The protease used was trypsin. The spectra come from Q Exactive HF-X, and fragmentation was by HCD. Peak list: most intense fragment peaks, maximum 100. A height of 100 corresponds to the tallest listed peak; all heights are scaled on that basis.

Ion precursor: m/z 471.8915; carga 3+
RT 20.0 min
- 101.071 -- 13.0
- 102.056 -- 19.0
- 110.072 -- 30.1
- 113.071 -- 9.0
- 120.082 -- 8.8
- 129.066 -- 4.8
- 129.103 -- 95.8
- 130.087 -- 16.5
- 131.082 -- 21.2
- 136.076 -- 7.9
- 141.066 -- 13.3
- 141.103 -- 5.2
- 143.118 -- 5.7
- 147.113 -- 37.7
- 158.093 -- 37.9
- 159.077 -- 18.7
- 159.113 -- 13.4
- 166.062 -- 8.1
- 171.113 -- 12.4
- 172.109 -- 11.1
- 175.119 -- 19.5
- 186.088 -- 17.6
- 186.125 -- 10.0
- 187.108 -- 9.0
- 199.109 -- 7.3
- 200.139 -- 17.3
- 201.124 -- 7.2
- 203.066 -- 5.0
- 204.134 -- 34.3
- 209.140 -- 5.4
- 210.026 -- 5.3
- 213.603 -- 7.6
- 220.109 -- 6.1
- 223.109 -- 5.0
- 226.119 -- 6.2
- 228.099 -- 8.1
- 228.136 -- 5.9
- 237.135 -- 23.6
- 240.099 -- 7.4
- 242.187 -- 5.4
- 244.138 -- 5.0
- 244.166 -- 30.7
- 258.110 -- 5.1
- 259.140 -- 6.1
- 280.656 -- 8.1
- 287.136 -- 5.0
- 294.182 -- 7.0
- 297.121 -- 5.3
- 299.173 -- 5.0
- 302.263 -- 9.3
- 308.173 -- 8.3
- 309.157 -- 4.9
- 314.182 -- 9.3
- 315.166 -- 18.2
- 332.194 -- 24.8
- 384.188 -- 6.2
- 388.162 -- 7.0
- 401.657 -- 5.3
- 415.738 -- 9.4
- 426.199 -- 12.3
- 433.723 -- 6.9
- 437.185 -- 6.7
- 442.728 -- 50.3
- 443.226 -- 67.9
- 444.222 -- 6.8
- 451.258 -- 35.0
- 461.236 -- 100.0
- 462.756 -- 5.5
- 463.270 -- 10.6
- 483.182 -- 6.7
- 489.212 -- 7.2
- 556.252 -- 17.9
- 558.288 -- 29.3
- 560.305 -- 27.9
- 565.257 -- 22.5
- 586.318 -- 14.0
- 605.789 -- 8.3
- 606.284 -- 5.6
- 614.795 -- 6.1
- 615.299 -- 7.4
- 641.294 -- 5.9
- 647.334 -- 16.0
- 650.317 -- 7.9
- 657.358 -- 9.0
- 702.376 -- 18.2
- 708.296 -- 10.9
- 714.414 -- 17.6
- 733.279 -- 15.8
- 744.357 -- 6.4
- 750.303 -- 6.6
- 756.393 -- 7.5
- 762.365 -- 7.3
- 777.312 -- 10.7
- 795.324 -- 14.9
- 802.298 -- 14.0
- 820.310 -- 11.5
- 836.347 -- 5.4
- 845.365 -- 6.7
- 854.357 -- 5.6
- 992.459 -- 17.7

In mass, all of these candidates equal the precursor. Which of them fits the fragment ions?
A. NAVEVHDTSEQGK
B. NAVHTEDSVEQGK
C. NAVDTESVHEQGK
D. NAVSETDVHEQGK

B, which is NAVHTEDSVEQGK.

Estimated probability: 99%
Annotated peaks:
mz,ion
101.071,imm(Q)
102.056,imm(E)
110.072,imm(H)
129.103,y1-H2O+
130.087,y1-NH3+
147.113,y1+
158.093,a2+
186.088,b2+
186.125,y2-H2O+
187.108,y2-NH3+
204.134,y2+
280.656,y5++
308.173,internal AVH
314.182,y3-H2O+
315.166,y3-NH3+
332.194,y3+
443.226,y4-H2O+
461.236,y4+
483.182,internal HTED
556.252,y10-H2O++
560.305,y5+
565.257,y10++
605.789,y11-H2O++
606.284,y11-NH3++
614.795,y11++
615.299,y11++ isotope
647.334,y6+
650.317,y12++
744.357,y7-H2O+
750.303,b7-NH3+
762.365,y7+
836.347,b8-H2O+
854.357,b8+
992.459,y9+